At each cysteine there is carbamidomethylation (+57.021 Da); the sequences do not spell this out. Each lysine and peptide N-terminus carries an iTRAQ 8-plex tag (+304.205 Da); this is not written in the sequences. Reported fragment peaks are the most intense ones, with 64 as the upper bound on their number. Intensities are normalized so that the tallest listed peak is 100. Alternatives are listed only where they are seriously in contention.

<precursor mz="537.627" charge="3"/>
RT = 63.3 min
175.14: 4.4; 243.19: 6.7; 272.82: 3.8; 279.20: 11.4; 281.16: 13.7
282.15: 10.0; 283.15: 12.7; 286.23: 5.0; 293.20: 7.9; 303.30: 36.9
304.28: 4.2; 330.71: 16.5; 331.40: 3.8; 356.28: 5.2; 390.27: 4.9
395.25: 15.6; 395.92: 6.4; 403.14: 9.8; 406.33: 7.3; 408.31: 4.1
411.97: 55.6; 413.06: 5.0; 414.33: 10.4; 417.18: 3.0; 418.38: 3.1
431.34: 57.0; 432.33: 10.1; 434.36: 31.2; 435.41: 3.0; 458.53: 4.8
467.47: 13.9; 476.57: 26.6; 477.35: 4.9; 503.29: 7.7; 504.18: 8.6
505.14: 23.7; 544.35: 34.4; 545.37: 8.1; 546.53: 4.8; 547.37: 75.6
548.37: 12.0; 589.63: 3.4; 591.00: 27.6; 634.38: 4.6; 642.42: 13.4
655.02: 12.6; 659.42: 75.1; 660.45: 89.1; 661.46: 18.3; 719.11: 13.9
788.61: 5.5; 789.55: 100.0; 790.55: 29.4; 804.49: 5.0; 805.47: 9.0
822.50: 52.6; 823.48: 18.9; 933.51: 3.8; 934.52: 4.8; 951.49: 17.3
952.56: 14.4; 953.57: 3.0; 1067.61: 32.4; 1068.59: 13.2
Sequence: ELLEYDLQQR (confidence 99%)
Modifications: only the fixed ones; Chemical formula: C64[13C]7H115N18[15N]O23; Explained intensity: 81%; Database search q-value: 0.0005; Source protein: E3 ubiquitin-protein ligase UBR4 (Ubr4, Q2TL32); Residues: 3838-3847; Measured neutral mass: 1609.859 Da; Order not fixed by the main ion series: none
Peak identities:
b4 789.55
b3 660.45
b2 547.37
y5 659.42
y3 431.34
y6^2 411.97
y6 822.50
y2 303.30
y4 544.35
b6 1067.61
b1 434.36
b4 iso1 790.55
b7^2 591.00
y7^2 476.57
y6 iso1 823.48
b3 iso1 661.46
y7 951.49
b4^2 395.25
b9^2 719.11
y7-H2O^2 467.47
b3-H2O or y5-NH3 642.42
b6 iso1 1068.59
b8^2 655.02
b2 iso1 548.37
y3-NH3 414.33
y3 iso1 432.33
y6-NH3 805.47
y4 iso1 545.37
a1 406.33
y2-NH3 286.23
y6-H2O 804.49
y1 175.14
y7-H2O 933.51
y4^2 272.82
y9^2 589.63
b1 iso1 435.41

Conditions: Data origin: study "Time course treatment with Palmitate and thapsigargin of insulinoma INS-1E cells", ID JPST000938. The sample was taken from Rattus rattus. The sample: material: INS-1E insulinoma cells; strain: INS-1E. The protein sample was treated with trypsin for digestion. The mass spectrometer used was LTQ Orbitrap Velos, with CID as the fragmentation method. Fragments were measured at unit resolution, so match them within 0.5 m/z.